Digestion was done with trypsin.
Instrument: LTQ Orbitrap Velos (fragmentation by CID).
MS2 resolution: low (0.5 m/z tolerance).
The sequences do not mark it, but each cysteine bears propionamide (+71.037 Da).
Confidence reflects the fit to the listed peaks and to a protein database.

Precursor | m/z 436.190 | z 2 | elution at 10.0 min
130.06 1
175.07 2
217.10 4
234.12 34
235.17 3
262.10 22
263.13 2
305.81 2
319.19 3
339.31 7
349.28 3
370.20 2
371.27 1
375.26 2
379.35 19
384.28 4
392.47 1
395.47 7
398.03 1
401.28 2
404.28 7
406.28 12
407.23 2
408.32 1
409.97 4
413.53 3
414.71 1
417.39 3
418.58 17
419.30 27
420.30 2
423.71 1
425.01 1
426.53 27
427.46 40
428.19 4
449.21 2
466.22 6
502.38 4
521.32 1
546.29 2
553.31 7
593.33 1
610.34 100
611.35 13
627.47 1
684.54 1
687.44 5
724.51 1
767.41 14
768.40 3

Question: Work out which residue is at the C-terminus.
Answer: Arginine (R)

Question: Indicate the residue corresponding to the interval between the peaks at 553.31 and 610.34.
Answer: Peak-to-peak difference 57.03; matches glycine (G), residue mass 57.02.

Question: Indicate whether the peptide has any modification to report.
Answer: Yes, as follows: oxidation on M4.

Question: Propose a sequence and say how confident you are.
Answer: NFGM(ox)GSSR [0.99]

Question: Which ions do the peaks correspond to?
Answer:
| m/z | ion |
|---|---|
| 234.12 | a2 |
| 262.10 | b2 or y2 |
| 319.19 | b3 |
| 349.28 | y3 |
| 379.35 | y7²⁺ |
| 406.28 | y4 |
| 407.23 | y4+i |
| 427.46 | prec-H2O²⁺ |
| 466.22 | b4 |
| 553.31 | y5 |
| 610.34 | y6 |
| 611.35 | y6+i |

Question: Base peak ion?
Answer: Assignment for m/z 610.34: y6, i.e. the last 6 residues (GMGSSR), charge 1+.

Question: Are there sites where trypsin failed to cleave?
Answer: None were missed.